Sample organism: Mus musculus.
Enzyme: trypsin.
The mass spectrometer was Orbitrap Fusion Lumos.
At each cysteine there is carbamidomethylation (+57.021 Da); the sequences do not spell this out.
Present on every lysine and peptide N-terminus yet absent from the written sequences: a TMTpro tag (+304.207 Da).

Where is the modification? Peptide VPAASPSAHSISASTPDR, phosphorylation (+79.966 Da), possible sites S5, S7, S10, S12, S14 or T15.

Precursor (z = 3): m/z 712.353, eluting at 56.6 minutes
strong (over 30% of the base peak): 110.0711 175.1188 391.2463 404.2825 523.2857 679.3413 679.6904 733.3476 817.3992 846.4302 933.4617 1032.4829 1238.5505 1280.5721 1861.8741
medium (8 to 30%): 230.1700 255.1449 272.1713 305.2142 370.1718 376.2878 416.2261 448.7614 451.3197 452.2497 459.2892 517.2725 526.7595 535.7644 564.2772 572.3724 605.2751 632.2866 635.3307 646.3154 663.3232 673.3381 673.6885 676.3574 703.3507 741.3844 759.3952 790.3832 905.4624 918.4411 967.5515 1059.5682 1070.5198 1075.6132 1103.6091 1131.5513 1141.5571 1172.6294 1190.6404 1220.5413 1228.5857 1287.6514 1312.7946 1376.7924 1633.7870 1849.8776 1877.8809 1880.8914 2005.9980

Result: site S5, VPAAS[+79.9663]PSAHSISASTPDR. For y13++ at 663.3232 and y12 at 1228.5857, S5 gives a match and placement on S7 gives none. Judged by y10++ at 535.7644, y9 at 933.4617 and y10 at 1070.5198, the fit is to S5 and not to S10. Take y8 at 846.4302, y9 at 933.4617 and y10 at 1070.5198: this evidence fits S5 and not S12.

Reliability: high
Identified fragments:
* 175.12 = y1
* 646.32 = y6
* 733.35 = y7
* 846.43 = y8
* 933.46 = y9
* 1070.52 = y10
* 535.76 = y10++
* 1141.56 = y11
* 1228.59 = y12
* 663.32 = y13++
* 404.28 = b1
* 572.37 = b3
* 370.17 = y3-NH3
* 526.76 = y10-H2O++
* 1633.79 = y17-H3PO4
* 817.40 = y17-H3PO4++
* 967.55 = b8-H3PO4
* 376.29 = a1
* 679.69 = precursor-H3PO4+++
* 110.07 = immonium H
* 305.21 = cleaved tag